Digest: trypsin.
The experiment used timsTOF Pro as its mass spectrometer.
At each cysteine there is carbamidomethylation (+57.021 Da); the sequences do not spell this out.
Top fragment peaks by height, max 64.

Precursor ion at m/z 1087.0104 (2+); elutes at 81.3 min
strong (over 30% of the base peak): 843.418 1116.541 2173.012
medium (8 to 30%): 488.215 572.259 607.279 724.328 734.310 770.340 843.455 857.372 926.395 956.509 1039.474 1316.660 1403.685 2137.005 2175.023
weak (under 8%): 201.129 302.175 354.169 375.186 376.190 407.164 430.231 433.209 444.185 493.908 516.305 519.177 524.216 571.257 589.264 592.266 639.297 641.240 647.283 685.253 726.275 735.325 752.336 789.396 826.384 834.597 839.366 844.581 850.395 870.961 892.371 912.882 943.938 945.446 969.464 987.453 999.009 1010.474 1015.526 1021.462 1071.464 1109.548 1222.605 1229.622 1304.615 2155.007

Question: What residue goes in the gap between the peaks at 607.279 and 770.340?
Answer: Subtraction gives 163.061, which matches the residue mass of tyrosine (Y) (163.063).

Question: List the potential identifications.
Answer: {"SLSSMTYSSLCIPDDIVER": "99%"}

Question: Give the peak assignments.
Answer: 375.186 (b(4)), 488.215 (b(5)-H2O), 516.305 (y(4)), 589.264 (b(6)-H2O), 607.279 (b(6)), 752.336 (b(7)-H2O), 770.340 (b(7)), 826.384 (y(7)-NH3), 839.366 (b(8)-H2O), 843.418 (y(7)), 857.372 (b(8)), 926.395 (b(9)-H2O), 956.509 (y(8)), 1039.474 (b(10)-H2O), 1116.541 (y(9)), 1229.622 (y(10)), 1316.660 (y(11)), 1403.685 (y(12)), 2173.012 (p)